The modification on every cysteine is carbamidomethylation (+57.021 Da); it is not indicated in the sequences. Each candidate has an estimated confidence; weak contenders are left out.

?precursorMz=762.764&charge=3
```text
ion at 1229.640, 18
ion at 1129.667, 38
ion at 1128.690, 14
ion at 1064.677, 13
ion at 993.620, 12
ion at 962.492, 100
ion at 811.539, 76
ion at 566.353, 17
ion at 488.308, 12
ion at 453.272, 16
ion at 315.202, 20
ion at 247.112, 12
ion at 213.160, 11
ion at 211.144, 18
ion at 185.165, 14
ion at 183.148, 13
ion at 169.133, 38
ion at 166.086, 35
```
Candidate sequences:
1. LVGFHFFNPVAVM[+15.9949]PLIEIVK | very likely, 90%
Calculated monoisotopic mass: 2285.2646 Da
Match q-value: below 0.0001
Measured neutral mass: 2285.270 Da
Matched peaks:
488.308  y4
811.539  y7
1128.690  y10
213.160  b2
962.492  b8
1229.640  b11
1064.677  y10-CH4SO
185.165  a2
183.148  PL-CO internal
211.144  PL internal
247.112  VM[+15.9949] internal
453.272  PLIE internal
566.353  PLIEI internal

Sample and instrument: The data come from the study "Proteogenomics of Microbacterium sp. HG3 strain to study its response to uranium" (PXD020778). This sample is of Microbacterium sp. origin. Experimental condition: strain: HG3. Digestion of the proteins employed trypsin. For these measurements the instrument was Q Exactive HF.